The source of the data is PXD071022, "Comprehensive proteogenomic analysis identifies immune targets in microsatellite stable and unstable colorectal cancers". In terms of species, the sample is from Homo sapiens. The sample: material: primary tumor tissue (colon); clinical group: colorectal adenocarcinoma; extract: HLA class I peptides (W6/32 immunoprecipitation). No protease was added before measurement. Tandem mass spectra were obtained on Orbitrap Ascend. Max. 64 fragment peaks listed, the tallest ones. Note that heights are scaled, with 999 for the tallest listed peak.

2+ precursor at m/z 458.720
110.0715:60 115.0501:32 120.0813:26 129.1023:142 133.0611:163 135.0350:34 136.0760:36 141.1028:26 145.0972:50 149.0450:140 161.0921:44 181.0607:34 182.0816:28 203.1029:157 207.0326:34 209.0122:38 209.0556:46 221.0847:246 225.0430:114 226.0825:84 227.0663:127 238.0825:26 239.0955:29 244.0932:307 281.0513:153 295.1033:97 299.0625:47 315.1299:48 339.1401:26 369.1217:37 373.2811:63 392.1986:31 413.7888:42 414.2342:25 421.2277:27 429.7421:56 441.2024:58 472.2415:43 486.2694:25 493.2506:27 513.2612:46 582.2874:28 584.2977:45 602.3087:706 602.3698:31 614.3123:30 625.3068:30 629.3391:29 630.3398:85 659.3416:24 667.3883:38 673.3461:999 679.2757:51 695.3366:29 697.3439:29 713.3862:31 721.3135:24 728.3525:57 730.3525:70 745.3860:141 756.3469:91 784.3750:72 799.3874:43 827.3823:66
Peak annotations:
ion	m/z
y_2 +AA	161.0921
y_6	602.3087
y_7 +A	673.3461
b_2 +DQ	244.0932
b_3 +A	315.1299
b_6 +PRG	625.3068
b_7 +M	756.3469
b_8 +A	827.3823
y_8-NH3	784.3750
b_2-H2O	226.0825
b_2-NH3	227.0663
a_7	728.3525
a_8	799.3874
internal PRGMA	513.2612
Candidates, best first:
1. DQAPRGMAA, probability 99%
Modifications: none | Backbone bonds with an ion: 5 of 8 | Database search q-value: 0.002 | Taxon: Homo sapiens | Measured neutral mass: 915.425 Da